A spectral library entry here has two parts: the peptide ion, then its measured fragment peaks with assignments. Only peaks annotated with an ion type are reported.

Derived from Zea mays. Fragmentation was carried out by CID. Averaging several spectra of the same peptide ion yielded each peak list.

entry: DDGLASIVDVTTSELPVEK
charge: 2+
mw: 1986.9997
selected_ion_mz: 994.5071
productMz: [288.08, 373.16, 401.16, 444.20, 454.18, 472.20, 472.27, 531.23, 541.22, 559.23, 585.35, 644.32, 654.30, 672.31, 714.39, 743.38, 753.36, 771.38, 794.42, 794.92, 801.42, 868.39, 886.40, 902.47, 967.46, 985.48, 1003.52, 1086.51, 1102.58, 1169.55, 1217.61, 1316.68, 1429.76, 1516.79]
intensity: [206, 175, 331, 115, 91, 434, 999, 94, 366, 469, 257, 159, 853, 488, 185, 92, 203, 455, 54, 85, 316, 75, 238, 313, 131, 403, 636, 114, 208, 67, 453, 434, 83, 110]
assignment: ["b3", "a4", "b4", "a5", "b5-H2O", "b5", "y4", "a6", "b6-H2O", "b6", "y5", "a7", "b7-H2O", "b7", "y6", "a8", "b8-H2O", "b8", "y15 2+", "y15 2+ 13C", "y7", "b9-H2O", "b9", "y8", "b10-H2O", "b10", "y9", "b11", "y10", "b12-H2O", "y11", "y12", "y13", "y14"]
Confidence: confident, 99%